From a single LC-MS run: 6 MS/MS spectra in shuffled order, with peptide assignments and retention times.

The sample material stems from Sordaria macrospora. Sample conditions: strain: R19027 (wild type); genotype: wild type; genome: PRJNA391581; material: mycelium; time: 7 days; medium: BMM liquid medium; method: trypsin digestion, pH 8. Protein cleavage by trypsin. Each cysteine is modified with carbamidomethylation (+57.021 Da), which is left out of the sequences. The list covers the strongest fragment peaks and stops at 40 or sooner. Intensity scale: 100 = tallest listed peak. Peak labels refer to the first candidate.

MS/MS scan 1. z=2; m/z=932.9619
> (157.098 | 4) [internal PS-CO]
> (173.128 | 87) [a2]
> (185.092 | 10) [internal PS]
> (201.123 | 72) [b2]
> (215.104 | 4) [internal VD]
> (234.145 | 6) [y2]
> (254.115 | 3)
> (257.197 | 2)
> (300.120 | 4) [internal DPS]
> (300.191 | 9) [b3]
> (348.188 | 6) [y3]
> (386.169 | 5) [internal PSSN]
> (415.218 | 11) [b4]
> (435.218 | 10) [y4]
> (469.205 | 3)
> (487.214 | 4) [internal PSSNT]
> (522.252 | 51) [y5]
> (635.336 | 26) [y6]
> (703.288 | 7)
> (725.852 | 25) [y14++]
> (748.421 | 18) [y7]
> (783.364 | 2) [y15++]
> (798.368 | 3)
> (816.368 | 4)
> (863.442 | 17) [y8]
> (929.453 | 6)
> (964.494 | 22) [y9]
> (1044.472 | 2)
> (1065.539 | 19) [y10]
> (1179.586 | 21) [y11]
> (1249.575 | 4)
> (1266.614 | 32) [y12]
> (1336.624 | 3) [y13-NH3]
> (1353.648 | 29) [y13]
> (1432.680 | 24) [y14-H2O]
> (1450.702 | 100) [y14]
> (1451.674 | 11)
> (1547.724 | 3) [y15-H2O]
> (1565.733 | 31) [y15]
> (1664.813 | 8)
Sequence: SIVDPSSNTTDIISSNSK
Confidence: 99%
tR = 46.2 min

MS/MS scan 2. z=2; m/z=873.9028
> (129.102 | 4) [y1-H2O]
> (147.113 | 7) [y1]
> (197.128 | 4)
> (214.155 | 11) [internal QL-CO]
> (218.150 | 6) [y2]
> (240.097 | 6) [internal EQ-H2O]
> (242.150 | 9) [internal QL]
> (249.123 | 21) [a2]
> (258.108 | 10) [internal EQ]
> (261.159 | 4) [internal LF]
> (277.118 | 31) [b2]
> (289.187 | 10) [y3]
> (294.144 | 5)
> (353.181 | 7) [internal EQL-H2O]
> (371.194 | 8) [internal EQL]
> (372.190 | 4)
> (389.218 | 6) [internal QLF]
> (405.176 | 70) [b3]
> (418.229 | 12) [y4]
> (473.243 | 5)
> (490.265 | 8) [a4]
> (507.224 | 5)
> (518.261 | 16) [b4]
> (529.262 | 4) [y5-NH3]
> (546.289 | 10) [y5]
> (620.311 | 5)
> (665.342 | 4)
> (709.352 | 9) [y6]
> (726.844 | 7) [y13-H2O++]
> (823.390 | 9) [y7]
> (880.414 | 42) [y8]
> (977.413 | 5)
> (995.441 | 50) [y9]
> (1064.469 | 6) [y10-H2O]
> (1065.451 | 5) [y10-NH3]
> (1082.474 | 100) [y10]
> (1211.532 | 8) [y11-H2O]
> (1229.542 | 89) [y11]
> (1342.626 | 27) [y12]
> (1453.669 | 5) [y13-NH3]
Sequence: FEQLFSN(deam)GNYQEAAK
Confidence: 99%
tR = 50.4 min

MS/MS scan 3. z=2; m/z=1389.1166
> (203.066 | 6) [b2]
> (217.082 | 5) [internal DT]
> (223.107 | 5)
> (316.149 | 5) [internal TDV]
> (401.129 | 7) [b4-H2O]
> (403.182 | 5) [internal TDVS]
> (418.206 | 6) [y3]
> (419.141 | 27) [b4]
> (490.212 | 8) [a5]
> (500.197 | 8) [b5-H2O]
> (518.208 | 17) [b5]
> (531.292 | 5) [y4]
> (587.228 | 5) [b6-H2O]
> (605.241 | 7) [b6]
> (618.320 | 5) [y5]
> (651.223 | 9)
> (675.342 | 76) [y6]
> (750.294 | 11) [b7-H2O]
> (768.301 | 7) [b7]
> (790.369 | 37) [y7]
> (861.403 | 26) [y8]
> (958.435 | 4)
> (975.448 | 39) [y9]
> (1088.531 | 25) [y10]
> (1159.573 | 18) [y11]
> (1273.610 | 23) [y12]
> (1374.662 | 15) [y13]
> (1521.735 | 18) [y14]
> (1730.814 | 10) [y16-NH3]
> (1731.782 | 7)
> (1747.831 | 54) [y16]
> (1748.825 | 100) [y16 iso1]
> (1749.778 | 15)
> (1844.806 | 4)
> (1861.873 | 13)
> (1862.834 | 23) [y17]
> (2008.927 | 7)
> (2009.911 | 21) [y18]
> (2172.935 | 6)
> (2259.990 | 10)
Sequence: SDTDVSYFDPEFTNALNAN(deam)GSLNER
Confidence: 99%
tR = 81.4 min

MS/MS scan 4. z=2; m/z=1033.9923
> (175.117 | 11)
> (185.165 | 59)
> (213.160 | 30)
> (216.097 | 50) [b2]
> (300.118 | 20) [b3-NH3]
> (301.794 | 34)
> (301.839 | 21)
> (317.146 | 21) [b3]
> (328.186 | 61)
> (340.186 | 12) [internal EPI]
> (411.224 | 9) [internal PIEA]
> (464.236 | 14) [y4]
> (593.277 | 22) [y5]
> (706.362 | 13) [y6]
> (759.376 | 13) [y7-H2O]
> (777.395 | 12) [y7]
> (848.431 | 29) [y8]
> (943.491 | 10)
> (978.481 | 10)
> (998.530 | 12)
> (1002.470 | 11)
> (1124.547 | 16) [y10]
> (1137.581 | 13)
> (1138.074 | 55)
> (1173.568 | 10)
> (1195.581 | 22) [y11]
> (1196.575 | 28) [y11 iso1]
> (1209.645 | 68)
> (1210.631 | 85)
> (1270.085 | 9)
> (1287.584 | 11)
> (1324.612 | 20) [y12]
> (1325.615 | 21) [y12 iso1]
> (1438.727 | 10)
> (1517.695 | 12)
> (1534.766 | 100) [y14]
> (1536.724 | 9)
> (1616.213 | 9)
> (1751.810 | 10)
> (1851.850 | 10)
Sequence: SQTSEPIEAFEAAIETDTK
Confidence: 99%
tR = 78.0 min

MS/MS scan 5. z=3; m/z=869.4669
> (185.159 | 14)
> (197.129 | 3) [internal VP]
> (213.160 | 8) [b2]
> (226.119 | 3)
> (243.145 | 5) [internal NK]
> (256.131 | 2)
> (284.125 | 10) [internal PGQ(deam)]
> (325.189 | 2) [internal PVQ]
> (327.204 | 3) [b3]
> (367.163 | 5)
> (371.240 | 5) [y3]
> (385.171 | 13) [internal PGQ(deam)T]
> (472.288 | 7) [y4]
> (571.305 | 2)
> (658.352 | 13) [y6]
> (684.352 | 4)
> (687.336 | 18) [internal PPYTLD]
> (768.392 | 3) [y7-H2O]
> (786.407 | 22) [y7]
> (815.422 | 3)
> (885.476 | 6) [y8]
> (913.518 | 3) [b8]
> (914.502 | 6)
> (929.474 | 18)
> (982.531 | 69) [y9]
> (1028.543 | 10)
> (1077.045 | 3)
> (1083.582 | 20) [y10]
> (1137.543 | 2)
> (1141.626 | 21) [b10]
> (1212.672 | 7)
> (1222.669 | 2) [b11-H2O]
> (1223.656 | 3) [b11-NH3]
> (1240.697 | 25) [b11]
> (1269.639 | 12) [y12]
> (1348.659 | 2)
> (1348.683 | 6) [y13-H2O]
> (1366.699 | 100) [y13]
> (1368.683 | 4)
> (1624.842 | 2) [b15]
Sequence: LVNKPPYTLDVPGQ(deam)TPVQGETPVR
Confidence: 95%
tR = 55.8 min

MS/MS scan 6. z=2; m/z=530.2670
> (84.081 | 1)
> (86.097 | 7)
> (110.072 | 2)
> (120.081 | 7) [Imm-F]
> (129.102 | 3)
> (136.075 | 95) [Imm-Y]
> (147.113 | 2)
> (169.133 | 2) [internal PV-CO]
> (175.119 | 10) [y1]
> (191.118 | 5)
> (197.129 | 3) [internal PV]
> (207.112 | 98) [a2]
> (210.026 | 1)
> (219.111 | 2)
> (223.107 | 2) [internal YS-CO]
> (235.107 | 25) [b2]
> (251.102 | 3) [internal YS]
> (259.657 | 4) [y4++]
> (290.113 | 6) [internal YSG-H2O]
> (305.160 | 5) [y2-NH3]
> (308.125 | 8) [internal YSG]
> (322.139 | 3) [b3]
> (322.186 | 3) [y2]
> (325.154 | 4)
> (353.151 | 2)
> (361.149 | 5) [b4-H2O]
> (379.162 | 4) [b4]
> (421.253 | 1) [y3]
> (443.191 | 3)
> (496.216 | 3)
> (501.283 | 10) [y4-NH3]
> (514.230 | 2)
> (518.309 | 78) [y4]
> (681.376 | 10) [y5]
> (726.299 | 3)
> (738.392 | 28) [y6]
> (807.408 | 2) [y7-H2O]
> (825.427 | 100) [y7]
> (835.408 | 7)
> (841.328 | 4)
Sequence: AYSGYPVFR
Confidence: 99%
tR = 40.0 min